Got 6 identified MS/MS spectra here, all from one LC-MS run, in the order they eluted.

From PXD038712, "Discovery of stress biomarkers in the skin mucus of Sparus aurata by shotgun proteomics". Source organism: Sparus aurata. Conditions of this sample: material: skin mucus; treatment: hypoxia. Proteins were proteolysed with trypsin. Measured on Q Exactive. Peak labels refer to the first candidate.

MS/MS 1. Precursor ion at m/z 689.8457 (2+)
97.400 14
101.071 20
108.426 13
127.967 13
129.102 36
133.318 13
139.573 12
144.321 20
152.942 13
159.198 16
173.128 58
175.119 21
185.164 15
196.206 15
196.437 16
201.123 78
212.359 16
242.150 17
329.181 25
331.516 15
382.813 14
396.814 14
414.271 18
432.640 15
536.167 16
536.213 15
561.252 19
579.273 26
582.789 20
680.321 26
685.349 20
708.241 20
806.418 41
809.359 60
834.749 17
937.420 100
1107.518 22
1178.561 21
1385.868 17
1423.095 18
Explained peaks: 175.12 = y1 +R | 579.27 = y5 | 680.32 = y6 +T | 809.36 = y7 +E | 937.42 = y8 +Q | 1107.52 = y10 +GI | 1178.56 = y11 +A | 201.12 = b2 +SL | 329.18 = b4 +AG | 173.13 = a2 | 242.15 = internal IQ | 101.07 = immonium Q
Shortlist: {"SLAGIQETSSTER": 0.99}
Bonds covered: 8 of 12
Residues whose order the peaks leave open: S1-L2, S9-E12

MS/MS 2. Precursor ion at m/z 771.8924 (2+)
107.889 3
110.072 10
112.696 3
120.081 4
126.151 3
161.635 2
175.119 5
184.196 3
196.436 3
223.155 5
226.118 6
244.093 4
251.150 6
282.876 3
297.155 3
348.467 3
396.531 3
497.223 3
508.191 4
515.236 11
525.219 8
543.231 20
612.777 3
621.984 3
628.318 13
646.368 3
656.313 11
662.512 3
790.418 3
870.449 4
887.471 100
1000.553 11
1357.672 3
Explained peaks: 175.12 = y1 +R | 646.37 = y5 | 790.42 = y7 +GS | 887.47 = y8 +P | 1000.55 = y9 +I | 543.23 = b5 | 656.31 = b6 +I | 870.45 = y8-NH3 | 525.22 = b5-H2O | 515.24 = a5 | 628.32 = a6 | 223.16 = internal HI-CO | 251.15 = internal HI | 110.07 = immonium H | 120.08 = immonium F
Shortlist: {"FNGSHIPGSPFQVR": 0.90}
Bonds covered: 5 of 13
Residues whose order the peaks leave open: F1-H5, G8-S9, P10-V13

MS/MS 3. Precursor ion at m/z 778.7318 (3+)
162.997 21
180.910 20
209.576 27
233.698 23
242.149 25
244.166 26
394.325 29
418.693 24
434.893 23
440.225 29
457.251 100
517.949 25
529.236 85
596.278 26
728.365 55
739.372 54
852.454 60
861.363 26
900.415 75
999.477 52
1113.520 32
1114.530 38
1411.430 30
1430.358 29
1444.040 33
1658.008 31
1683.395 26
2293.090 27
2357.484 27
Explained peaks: 457.25 = y4 | 728.37 = y7 +AAE | 900.42 = y9 +GD | 999.48 = y10 +V | 1113.52 = y11 +N | 529.24 = b5 | 739.37 = b7 +PL | 852.45 = b8 +I | 440.23 = y4-NH3 | 242.15 = internal IQ | 1114.53 = y11 isotope
Shortlist: {"RADADPLIQQLNVGDAAEPQGR": 0.90}
Bonds covered: 8 of 21
Residues whose order the peaks leave open: R1-D5, P6-L7, Q9-L11, G14-D15, A16-E18, P19-R22

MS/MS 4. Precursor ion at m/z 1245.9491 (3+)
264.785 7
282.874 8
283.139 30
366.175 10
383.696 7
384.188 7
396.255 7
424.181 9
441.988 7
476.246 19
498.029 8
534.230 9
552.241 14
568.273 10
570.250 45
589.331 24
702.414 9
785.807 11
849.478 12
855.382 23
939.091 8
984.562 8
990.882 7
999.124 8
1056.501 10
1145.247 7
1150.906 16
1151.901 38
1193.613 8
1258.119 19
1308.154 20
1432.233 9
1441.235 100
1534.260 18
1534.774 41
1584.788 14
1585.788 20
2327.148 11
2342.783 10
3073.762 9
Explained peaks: 476.25 = y4 | 589.33 = y5 +I | 702.41 = y6 +I | 849.48 = y7 +F | 1193.61 = y10 +QSE | 1258.12 = y24 2+ | 1441.24 = y28 2+ | 1534.26 = y30 2+ +GE | 1584.79 = y31 2+ +T | 1150.91 = y34 3+ +PGQ | 568.27 = b6 | 855.38 = b9 +TGE | 1432.23 = y28-H2O 2+ | 283.14 = internal PGQ | 384.19 = internal PGQT | 570.25 = internal PGQTGE | 1534.77 = y30 2+ isotope
Shortlist: {"VGEPGQTGEPGLVSAYGAGLERGTTGTQSEFIINNTK": 0.90}
Bonds covered: 10 of 36
Residues whose order the peaks leave open: V1-E3, P4-Q6, G8-E9, P10-V13, S14-T27, Q28-E30, N34-K37

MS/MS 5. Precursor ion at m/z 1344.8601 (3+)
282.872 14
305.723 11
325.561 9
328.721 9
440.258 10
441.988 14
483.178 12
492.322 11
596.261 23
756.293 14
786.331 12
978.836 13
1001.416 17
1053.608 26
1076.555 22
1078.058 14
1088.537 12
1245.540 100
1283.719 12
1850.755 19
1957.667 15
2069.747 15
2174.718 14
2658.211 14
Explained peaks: 786.33 = y6 | 1001.42 = y8 +SQ | 1245.54 = y10 +PF | 1850.76 = y16 | 483.18 = b4 | 596.26 = b5 +L | 756.29 = b6 +C[Carbamidomethyl] | 978.84 = b16 2+ | 2069.75 = b17 +I
Shortlist: {"HC[Carbamidomethyl]NALC[Carbamidomethyl]EESC[Carbamidomethyl]AC[Carbamidomethyl]DEGYILSGDSC[Carbamidomethyl]VPFSQC[Carbamidomethyl]GC[Carbamidomethyl]VYK": 0.90}
Bonds covered: 9 of 33
Residues whose order the peaks leave open: H1-A4, E7-Y16, S19-V24, P25-F26, S27-Q28, C29-K34

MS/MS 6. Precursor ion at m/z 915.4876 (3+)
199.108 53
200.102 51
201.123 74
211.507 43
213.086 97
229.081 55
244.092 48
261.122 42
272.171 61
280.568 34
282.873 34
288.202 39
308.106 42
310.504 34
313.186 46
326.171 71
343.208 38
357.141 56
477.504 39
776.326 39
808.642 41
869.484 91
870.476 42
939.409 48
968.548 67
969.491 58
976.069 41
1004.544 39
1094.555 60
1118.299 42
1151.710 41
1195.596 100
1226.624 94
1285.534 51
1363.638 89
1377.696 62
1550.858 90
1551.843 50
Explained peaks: 272.17 = y2 +PR | 343.21 = y3 +A | 869.48 = y8 | 968.55 = y9 +V | 1226.62 = y11 +EE | 969.49 = b9 | 1195.60 = b11 +PE | 326.17 = b3-NH3
Shortlist: {"VKDQLEAANPEPIIEEVDLANLAPR": 0.90}
Bonds covered: 7 of 24
Residues whose order the peaks leave open: V1-N9, P10-E11, P12-I14, D18-L22, P24-R25